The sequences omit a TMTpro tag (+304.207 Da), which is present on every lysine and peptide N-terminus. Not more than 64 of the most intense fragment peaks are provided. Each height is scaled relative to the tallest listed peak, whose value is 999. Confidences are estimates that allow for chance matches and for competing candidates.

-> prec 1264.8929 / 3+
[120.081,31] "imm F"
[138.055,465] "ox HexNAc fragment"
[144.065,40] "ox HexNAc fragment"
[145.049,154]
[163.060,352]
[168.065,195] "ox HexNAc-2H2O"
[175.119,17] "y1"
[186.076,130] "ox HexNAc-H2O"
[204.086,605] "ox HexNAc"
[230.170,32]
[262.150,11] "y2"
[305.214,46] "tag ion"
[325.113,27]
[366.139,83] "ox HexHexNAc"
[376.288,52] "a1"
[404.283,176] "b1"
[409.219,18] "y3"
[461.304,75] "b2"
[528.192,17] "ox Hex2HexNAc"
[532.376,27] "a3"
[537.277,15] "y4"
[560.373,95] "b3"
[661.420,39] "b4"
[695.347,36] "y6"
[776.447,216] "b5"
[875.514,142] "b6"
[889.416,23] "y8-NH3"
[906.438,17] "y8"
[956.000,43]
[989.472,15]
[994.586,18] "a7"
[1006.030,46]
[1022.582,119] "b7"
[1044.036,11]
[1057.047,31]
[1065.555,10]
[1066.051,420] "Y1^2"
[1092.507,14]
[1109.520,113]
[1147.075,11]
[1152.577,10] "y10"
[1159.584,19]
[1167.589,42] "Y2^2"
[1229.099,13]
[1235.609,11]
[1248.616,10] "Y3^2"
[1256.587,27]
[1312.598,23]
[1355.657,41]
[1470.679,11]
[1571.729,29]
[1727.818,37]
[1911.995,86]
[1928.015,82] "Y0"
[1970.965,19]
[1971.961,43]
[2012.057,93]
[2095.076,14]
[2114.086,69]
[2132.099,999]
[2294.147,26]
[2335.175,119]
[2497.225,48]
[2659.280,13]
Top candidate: VGVTDVFPN(HexNAc2Hex9)GTQFSR
Reliability: fairly confident, 90%
Chemical formula: C150[13C]7H251N23[15N]2O81
Monoisotopic mass: 3791.6466 Da
Mass error: +2.7 ppm
Explained intensity: 56%
Backbone bonds with an ion: 12 of 14
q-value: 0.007
From protein: Meprin A subunit beta (Mep1b, Q61847)
Location: 540-554
Protein's organism: Mus musculus
Residues whose order the peaks leave open: P8-N9, G10-T11

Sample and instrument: Sample from Mus musculus. The sample: strain: C57BL/6J; genotype: wild type; mixed in run: ages 6, 15, 24 and 30 months. Protease used: trypsin. Instrument | Orbitrap Fusion Lumos.